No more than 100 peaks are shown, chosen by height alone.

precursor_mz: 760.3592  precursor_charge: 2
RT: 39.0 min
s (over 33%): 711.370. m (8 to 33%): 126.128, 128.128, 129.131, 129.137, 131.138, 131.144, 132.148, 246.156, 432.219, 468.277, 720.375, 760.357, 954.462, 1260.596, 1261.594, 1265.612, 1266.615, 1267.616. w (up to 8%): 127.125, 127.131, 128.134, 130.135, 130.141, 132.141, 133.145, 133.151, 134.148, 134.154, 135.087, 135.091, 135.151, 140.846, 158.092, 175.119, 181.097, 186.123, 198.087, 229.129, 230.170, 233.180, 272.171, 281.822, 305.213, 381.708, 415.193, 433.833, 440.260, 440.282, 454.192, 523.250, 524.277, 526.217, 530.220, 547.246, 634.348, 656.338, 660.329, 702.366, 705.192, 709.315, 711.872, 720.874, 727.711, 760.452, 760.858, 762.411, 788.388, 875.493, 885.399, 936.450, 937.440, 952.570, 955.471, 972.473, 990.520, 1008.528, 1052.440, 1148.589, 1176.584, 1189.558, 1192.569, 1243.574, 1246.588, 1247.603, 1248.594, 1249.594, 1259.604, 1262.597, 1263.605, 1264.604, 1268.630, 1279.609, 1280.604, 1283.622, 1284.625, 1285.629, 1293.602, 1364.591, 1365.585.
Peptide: [TMTpro]-YPS[Phospho]QLDGEAR (0.99)
Modified residues: a TMTpro tag on the N-terminus and phosphorylation on S3 | Chemical formula: C56[13C]7H100N15[15N]2O24P | Mass error: -0.1 ppm | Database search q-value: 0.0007 | Measured neutral mass: 1518.704 Da
Fragment assignments: 126.128 = tag reporter, 127.125 = tag reporter, 127.131 = tag reporter, 128.128 = tag reporter, 128.134 = tag reporter, 129.131 = tag reporter, 129.137 = tag reporter, 130.135 = tag reporter, 130.141 = tag reporter, 131.138 = tag reporter, 131.144 = tag reporter, 132.141 = tag reporter, 132.148 = tag reporter, 133.145 = tag reporter, 133.151 = tag reporter, 134.148 = tag reporter, 134.154 = tag reporter, 135.151 = tag reporter, 158.092 = y1-NH3, 175.119 = y1, 229.129 = y2-NH3, 246.156 = y2, 305.213 = tag ion, 415.193 = y4-NH3, 432.219 = y4, 440.282 = a1, 468.277 = b1, 530.220 = y5-NH3, 547.246 = y5, 634.348 = b3-H3PO4, 660.329 = y6, 711.370 = precursor-H3PO4²⁺, 711.872 = precursor-H3PO4²⁺ isotope, 760.357 = precursor²⁺, 760.858 = precursor²⁺ isotope, 762.411 = b4-H3PO4, 788.388 = y7, 875.493 = b5-H3PO4, 954.462 = y9-H3PO4, 955.471 = y9-H3PO4 isotope, 990.520 = b6-H3PO4, 1052.440 = y9, 1176.584 = b8-H3PO4

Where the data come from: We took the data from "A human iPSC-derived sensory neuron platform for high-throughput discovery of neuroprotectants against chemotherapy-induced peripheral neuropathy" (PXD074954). Sample origin: Homo sapiens. Sample details: run type: fraction series; extract: Fe-NTA phosphopeptide enrichment; fraction: 19. The protease used was trypsin. Measured on Orbitrap Ascend (HCD).